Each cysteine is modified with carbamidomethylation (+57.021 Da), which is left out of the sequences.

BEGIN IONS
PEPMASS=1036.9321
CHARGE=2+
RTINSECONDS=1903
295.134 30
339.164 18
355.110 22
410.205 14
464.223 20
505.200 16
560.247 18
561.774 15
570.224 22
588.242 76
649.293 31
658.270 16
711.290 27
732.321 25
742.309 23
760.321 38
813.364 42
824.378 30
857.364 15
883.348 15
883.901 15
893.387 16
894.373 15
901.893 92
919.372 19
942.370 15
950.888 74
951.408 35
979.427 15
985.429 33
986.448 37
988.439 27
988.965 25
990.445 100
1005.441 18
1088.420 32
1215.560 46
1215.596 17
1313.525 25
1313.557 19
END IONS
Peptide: TAPSAGM[Oxidation]QPQPS[Phospho]LCSSAMR (85%) / TAPSAGM[Oxidation]QPQPSLCS[Phospho]SAMR (5%)
Mods: oxidation on M7 and phosphorylation on S12
Calculated mass: 2071.8526 Da
Precursor error: -1.4 ppm
Protein: Calcium/calmodulin-dependent protein kinase type II subunit gamma (CAMK2G, Q13555)
Residues: 408-426
Protein's organism: Homo sapiens
Precursor neutral mass: 2071.850 Da
Annotation for the leading candidate: 339.164 b4-H2O | 410.205 b5-H2O | 464.223 y4 | 588.242 int(PSAGM[Oxidation]Q) | 711.290 y6 | 742.309 b8-H2O | 760.321 b8 | 824.378 y7 | 857.364 b9 | 893.387 y8-H3PO4 | 901.893 y17-H3PO4++ | 942.370 y17-NH3++ | 950.888 y17++ | 985.429 b10 | 990.445 y9-H3PO4 | 1088.420 y9 | 1215.560 y11-H3PO4 | 1313.525 y11

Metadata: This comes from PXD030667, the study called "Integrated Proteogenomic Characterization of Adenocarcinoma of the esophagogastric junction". The sample material stems from Homo sapiens. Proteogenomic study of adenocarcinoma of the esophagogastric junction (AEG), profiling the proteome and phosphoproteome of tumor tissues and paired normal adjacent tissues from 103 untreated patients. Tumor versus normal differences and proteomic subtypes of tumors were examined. The digesting enzyme was trypsin. MS instrument: autoflex.